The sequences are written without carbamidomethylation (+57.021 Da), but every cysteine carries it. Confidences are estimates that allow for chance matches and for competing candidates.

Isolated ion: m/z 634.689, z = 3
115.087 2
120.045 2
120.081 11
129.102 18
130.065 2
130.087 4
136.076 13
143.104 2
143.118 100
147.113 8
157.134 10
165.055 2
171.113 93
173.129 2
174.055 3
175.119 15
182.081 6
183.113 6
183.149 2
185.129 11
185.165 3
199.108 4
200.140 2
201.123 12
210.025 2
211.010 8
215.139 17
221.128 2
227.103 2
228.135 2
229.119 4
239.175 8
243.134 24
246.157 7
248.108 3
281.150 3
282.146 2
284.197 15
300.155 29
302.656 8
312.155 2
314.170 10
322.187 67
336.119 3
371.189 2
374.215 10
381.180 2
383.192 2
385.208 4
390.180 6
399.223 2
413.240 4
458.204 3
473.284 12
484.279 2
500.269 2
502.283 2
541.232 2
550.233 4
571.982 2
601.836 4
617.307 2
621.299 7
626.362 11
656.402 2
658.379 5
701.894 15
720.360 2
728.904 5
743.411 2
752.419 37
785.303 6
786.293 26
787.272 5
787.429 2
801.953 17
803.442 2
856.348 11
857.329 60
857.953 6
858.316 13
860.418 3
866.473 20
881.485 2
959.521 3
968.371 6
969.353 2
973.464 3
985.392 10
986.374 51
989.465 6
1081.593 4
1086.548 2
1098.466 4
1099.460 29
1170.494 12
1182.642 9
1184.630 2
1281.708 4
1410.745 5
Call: GIEVTSISRPIKPSDFR - very high
Molecular formula: C84H140N24O26
Monoisotopic mass: 1901.0371 Da
Share of listed intensity explained: 49%
Protein match: acid phosphatase (LOC100823083, I1I9E8)
Measured neutral mass: 1901.045 Da
Residues the ladder does not order: G1-I2, S8-K12, P13-D15
Explained peaks:
120.081 F immonium
143.118 a2
171.113 b2
173.129 VT-CO internal
175.119 y1
183.113 VT-H2O internal
201.123 VT internal
215.139 IE-CO internal
229.119 EV internal
243.134 IE internal
282.146 b3-H2O
300.155 b3
322.187 y2
399.223 b4
500.269 b5
601.836 y10(2+)
621.299 y5
658.379 y11(2+)
701.894 y12(2+)
743.411 y13-H2O(2+)
752.419 y13(2+)
801.953 y14(2+)
857.953 y15-NH3(2+)
866.473 y15(2+)

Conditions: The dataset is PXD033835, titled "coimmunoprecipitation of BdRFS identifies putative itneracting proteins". The sample under study is from Brachypodium distachyon. The peptides result from digestion with trypsin. Instrument: Q Exactive HF; fragmentation: HCD.